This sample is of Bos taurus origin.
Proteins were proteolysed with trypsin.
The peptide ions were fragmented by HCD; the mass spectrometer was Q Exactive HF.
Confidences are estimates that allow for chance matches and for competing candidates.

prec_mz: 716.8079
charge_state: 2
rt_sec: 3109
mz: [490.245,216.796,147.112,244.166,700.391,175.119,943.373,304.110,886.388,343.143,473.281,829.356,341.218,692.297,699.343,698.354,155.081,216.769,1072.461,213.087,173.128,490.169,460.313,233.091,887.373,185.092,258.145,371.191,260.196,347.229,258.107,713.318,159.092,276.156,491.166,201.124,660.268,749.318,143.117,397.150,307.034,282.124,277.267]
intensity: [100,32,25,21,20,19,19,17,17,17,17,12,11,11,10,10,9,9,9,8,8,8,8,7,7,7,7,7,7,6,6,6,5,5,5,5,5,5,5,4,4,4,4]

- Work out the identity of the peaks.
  {"159.09": "Imm-W", "173.13": "a(2)", "175.12": "y(1)", "185.09": "internal-PS", "201.12": "b(2)", "213.09": "internal-DP", "343.14": "b(3)-H2O", "490.25": "y(4)", "660.27": "y(11)^2", "692.30": "y(6)", "829.36": "y(7)", "886.39": "y(8)", "943.37": "b(8)", "1072.46": "y(9)"}

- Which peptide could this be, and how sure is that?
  {"ISC[Carbamidomethyl]WGHSDPSMR": 0.99}

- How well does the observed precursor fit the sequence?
  With a calculated m/z of 716.8085, the error comes to -0.8 ppm.